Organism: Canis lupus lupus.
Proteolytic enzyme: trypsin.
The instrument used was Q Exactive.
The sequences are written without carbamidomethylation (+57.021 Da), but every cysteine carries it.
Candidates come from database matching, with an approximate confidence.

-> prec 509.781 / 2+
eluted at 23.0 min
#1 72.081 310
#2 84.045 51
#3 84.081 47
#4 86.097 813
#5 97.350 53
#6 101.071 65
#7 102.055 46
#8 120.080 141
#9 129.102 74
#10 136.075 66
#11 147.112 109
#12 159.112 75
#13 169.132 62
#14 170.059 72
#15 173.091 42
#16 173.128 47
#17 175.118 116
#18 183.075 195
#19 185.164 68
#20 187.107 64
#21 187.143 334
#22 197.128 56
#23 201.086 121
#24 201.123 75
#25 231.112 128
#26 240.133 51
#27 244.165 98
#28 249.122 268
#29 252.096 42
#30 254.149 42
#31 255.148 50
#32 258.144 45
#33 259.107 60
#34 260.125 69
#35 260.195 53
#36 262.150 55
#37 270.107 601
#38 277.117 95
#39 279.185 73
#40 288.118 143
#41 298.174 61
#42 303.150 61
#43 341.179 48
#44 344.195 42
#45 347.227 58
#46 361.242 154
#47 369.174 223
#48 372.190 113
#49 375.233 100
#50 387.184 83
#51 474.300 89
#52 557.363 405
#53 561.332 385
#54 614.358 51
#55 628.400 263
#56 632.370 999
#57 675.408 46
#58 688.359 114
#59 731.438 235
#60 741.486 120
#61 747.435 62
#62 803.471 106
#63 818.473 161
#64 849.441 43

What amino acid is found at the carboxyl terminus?
R, arginine.

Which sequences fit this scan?
[+42.0106]-SASVASVISR
Posterior probability: 99%
Also possible: none found

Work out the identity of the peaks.
immonium V: 72.081
immonium L/I: 86.097
a1: 102.055
int. SV-CO: 159.112
a2: 173.091
int. IS-CO: 173.128
y1: 175.118
b2-H2O: 183.075
int. SV: 187.107
b2: 201.086
int. IS: 201.123
int. ASV-H2O: 240.133
int. ASV: 258.144
a3: 260.125
y2: 262.150
b3-H2O: 270.107
b3: 288.118
b4-H2O: 369.174
y3: 375.233
b4: 387.184
y4: 474.300
y5: 561.332
y6-H2O: 614.358
y6: 632.370
y7: 731.438
y8: 818.473
Likely co-fragmented peptide: EFIAPVTLK (2+, m/z 509.30): y1 147.112, y2 260.195, b2 277.117, y3 361.242, y5 557.363, y6 628.400, y7 741.486